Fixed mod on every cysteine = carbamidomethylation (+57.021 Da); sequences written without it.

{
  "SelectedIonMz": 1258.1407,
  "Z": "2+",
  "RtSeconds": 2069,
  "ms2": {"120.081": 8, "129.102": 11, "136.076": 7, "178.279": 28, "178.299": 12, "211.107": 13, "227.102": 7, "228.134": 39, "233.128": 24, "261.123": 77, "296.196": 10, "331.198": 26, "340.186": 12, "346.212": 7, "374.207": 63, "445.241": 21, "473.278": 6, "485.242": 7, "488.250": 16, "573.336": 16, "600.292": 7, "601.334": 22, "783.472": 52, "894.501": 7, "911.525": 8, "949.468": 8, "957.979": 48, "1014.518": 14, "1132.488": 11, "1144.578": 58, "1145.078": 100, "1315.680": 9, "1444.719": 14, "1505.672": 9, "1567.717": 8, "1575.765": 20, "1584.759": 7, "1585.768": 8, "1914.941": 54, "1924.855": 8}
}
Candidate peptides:
* VQPYLPELMECMLQPLKNPSK [very high, 99%]
Formula: C112H183N27O32S3; Mass error: -0.6 ppm; Backbone bonds with an ion: 11 of 20; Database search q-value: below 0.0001; Precursor neutral mass: 2514.267 Da
Fragment matches:
129.102 → y_1-H2O
136.076 → immonium Y
211.107 → b_2-NH3
227.102 → int. PE
228.134 → b_2
233.128 → int. PY-CO
261.123 → int. PY
331.198 → y_3
340.186 → int. LPE
374.207 → int. PYL
445.241 → y_4
488.250 → b_4
573.336 → y_5
601.334 → b_5
783.472 → y_7
894.501 → y_8-NH3
911.525 → y_8
949.468 → y_16-NH3^2
957.979 → y_16^2
1014.518 → y_17^2
1144.578 → y_19^2
1145.078 → y_19^2 iso1
1315.680 → y_11
1444.719 → y_12
1575.765 → y_13
1914.941 → y_16

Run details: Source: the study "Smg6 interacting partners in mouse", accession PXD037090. The origin of the sample is Mus musculus. Experimental condition: material: chromatoid body from testis; genotype: control (Smg6 floxed, Ngn3-Cre negative); extract: DDX4 immunoprecipitation (chromatoid body isolation). Enzymatic digestion was performed using trypsin. Instrument used: LTQ Orbitrap Elite. Fragmentation used: HCD.